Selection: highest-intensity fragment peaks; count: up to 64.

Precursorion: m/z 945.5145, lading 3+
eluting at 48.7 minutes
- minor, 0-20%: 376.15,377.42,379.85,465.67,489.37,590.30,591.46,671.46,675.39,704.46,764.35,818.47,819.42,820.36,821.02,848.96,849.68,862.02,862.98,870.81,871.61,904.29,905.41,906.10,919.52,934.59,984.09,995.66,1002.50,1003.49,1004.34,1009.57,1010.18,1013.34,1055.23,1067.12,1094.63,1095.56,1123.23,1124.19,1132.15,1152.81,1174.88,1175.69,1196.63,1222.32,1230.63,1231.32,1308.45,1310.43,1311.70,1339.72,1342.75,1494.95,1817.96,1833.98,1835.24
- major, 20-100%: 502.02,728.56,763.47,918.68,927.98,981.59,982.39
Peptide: (+229.16)-SAVRDEDPLELANTLYNNTIK(+229.16) (99%)
Elemental formula: C118[13C]8H206N30[15N]2O41
Backbone bonds with an ion: 13 of 20
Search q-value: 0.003
Protein: Deoxyribonuclease TATDN1 (TATDN1, Q6P1N9)
Location: 271-291
Species: Homo sapiens
Precursor neutral mass: 2833.522 Da
Assigned peaks:
376.15	y1
379.85	b5^2
489.37	y2
502.02	b7^2
590.30	y3
671.46	b10^2
704.46	y4
763.47	b12^2
818.47	y5
819.42	y5 M+1
820.36	b13^2
862.02	b14-H2O^2
870.81	b14^2
918.68	b15-H2O^2
927.98	b15^2
981.59	y6
1002.50	b7
1003.49	b7 M+1
1094.63	y7
1123.23	b18^2
1174.88	y18^2
1230.63	b20^2

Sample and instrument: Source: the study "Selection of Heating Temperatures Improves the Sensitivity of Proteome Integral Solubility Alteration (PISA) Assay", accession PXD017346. Sample: Homo sapiens. Peptides were generated by digestion with trypsin. These are CID spectra acquired on Orbitrap Fusion. Expect fragment mass errors of up to 0.5 m/z.